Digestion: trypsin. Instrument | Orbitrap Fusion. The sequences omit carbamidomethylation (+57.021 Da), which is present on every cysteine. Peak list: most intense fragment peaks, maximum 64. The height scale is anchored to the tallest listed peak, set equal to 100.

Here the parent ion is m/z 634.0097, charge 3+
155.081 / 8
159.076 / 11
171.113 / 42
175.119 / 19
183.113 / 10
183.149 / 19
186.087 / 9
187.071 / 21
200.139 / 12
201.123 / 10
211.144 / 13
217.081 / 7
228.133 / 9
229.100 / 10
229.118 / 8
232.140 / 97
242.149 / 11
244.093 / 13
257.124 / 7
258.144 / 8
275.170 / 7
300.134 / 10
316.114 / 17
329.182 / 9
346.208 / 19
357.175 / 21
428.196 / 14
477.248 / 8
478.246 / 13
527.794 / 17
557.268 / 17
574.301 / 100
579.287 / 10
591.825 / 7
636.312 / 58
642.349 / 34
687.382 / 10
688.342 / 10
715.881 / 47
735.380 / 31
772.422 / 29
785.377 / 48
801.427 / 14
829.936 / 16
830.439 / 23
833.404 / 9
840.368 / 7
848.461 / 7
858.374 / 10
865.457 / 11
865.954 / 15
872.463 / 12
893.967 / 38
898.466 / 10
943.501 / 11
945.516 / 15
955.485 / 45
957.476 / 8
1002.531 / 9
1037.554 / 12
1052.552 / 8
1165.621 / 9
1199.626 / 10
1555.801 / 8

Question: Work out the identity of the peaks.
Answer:
y1 +R: 175.119
y2 +G: 232.140
y6: 688.342
y9^2+ +PIR: 527.794
y10^2+ +Q: 591.825
y11^2+ +T: 642.349
y12^2+ +F: 715.881
y13^2+ +L: 772.422
y14^2+ +D: 829.936
y15^2+ +A: 865.457
y16^2+ +G: 893.967
b2 +LG: 171.113
b3 +A: 242.149
b4 +D: 357.175
y9-NH3: 1037.554
y10-NH3: 1165.621
a4: 329.182
int GAD: 244.093
y14^2+ 13C: 830.439
y15^2+ 13C: 865.954

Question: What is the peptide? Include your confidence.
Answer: LGADLFTQPIRPMIDGR [99%]
Apparently also in the isolation window: RAVDDLDLGPLVGTAMTR (3+, m/z 634.00): y4 478.246, b5 557.268, y5 579.287, y6 636.312, y7 735.380, b7 785.377, y8 848.461, b8 898.466, y9 945.516, b9 955.485, y10 1002.531